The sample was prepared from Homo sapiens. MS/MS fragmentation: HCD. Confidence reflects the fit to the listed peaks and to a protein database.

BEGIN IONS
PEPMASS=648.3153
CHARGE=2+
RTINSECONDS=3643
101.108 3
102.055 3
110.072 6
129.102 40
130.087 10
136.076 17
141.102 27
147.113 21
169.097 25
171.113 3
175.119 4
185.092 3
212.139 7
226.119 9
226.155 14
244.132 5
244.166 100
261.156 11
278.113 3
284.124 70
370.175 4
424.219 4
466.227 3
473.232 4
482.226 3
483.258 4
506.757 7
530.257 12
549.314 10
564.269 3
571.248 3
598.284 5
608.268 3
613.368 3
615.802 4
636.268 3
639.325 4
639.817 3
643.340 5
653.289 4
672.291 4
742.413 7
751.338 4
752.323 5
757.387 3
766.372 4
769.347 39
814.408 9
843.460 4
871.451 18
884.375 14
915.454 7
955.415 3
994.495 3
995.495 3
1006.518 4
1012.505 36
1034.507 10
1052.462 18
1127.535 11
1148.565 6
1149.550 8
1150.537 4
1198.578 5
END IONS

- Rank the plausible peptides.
  PADPTGNLGGGDPK, confident, 99%

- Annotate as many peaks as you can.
  244.166: y2; 284.124: b3; 129.102: y1-H2O; 1012.505: y11; 141.102: a2; 169.097: b2; 147.113: y1; 1052.462: b12; 226.155: y2-H2O; 530.257: y6; 1127.535: y12; 130.087: y1-NH3; 814.408: y9; 915.454: y10; 506.757: y11++; 643.340: y7; 1198.578: y13; 653.289: b7; 766.372: b8; 483.258: internal PTGNL; 370.175: internal PTGN; 473.232: y5; 636.268: b7-NH3; 101.108: imm. K; 757.387: y8; 482.226: b5; 995.495: y11-H2O M+1; 994.495: y11-H2O; 564.269: y12++; 171.113: internal LG

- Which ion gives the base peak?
  m/z 244.166 is assigned as y2, that is, the last 2 residues (PK), charge 1+.

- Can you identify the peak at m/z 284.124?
  It is b3 at m/z 284.124: the first 3 residues (PAD), charge 1+.